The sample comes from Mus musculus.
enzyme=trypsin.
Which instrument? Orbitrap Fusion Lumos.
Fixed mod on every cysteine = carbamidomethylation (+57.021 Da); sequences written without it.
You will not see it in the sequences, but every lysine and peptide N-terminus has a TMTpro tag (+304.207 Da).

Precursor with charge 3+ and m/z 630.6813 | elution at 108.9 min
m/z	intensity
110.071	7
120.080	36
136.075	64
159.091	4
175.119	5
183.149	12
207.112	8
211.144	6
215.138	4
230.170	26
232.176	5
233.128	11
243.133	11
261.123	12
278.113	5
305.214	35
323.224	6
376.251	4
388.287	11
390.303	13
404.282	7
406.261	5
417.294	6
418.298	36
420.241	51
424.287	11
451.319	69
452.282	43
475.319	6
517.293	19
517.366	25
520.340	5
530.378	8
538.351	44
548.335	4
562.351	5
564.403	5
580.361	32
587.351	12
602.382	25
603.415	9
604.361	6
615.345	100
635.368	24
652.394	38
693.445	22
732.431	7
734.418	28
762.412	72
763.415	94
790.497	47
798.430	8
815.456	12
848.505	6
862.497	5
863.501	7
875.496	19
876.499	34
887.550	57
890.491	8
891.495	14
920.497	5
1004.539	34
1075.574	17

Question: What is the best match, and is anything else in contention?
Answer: FYFLEAYNSK
Posterior probability: 0.99
Other contenders: -

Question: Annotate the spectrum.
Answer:
mz,ion
451.319,y1
538.351,y2
652.394,y3
815.456,y4
452.282,b1
615.345,b2
762.412,b3
875.496,b4
1004.539,b5
1075.574,b6
520.340,y2-H2O
635.368,y3-NH3
798.430,y4-NH3
424.287,a1
587.351,a2
734.418,a3
215.138,int LE-CO
243.133,int LE
278.113,int YN
120.080,imm F
136.075,imm Y
305.214,tag ion
Probable co-eluting peptide: DPIPYLPPLEK, 3+, precursor 630.71. Ions: b2 517.293, y2 580.361, y3 693.445, y4 790.497, y5 887.550, b5 890.491